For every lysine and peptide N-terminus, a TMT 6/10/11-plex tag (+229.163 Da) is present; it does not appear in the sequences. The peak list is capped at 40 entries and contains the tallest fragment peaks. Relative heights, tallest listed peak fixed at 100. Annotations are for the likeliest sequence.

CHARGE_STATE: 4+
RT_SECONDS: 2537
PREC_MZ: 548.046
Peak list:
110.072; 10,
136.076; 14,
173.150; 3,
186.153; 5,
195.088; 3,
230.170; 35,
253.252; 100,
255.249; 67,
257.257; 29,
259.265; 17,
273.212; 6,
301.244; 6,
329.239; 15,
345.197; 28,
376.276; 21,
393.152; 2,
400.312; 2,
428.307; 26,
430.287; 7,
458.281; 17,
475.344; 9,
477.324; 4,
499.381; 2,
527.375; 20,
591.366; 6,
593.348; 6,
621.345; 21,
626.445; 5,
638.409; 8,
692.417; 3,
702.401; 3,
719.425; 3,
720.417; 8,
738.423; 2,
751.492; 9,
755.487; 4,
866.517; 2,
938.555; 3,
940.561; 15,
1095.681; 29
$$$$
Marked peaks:
imm. H	110.072
imm. Y	136.076
whole tag	230.170
a1	301.244
b1	329.239
y1	376.276
a2	400.312
b2	428.307
y2	477.324
a3	499.381
b3	527.375
y3	591.366
b4	626.445
y4-NH3	702.401
y4	719.425
b5	755.487
Peptide candidates:
- VVVVEYDQDGHQNTK, very high
Modified residues: only the fixed ones | Elemental formula: C90[13C]8H155N23[15N]2O31 | Bonds covered: 9 of 14 | Protein: TMEM205-like domain-containing protein (KIW84_074683, A0A9D4ZYX6) | Position in protein: 131-145 | Protein's organism: Pisum sativum | Neutral mass: 2188.155 Da | Order not fixed by the main ion series: Y6-H11

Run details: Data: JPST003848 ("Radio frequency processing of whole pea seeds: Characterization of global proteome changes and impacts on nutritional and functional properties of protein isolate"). Sample origin: Lathyrus oleraceus subsp. oleraceus. Protein cleavage by trypsin. Mass spectrometer: Q Exactive.